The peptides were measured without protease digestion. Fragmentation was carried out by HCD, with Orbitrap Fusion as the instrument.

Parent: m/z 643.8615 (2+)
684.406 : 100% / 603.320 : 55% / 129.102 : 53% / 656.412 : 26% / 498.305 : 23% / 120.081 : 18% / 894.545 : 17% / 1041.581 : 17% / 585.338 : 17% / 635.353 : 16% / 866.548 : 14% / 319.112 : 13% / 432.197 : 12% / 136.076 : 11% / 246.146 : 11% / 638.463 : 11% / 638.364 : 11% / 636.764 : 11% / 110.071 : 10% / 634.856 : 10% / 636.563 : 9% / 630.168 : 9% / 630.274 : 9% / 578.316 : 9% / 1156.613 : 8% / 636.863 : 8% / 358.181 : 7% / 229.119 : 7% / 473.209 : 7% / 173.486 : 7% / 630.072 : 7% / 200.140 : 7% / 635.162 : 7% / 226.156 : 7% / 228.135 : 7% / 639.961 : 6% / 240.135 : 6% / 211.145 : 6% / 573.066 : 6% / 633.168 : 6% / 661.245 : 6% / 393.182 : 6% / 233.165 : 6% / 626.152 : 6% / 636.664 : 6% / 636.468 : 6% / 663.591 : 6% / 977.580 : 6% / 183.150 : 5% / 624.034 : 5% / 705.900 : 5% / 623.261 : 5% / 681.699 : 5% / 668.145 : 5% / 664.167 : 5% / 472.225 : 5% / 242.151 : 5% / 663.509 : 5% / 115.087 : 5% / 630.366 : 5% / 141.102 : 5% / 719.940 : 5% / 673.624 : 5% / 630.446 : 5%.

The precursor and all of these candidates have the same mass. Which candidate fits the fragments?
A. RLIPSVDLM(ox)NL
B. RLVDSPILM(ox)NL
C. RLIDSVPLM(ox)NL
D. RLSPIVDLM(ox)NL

C, namely RLIDSVPLM(ox)NL.

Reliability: very strong
What each peak is:
- y2 +NL, 246.146
- y3 +M(ox), 393.182
- y5 +PL, 603.320
- b4, 498.305
- b5 +S, 585.338
- b6 +V, 684.406
- b8 +PL, 894.545
- b9 +M(ox), 1041.581
- b10++ +N, 578.316
- y2-H2O, 228.135
- y2-NH3, 229.119
- b9-CH4SO, 977.580
- a6, 656.412
- a8, 866.548
- precursor-H2O++, 634.856
- precursor-NH3++, 635.353
- internal PLM(ox), 358.181
- internal PLM(ox)N, 472.225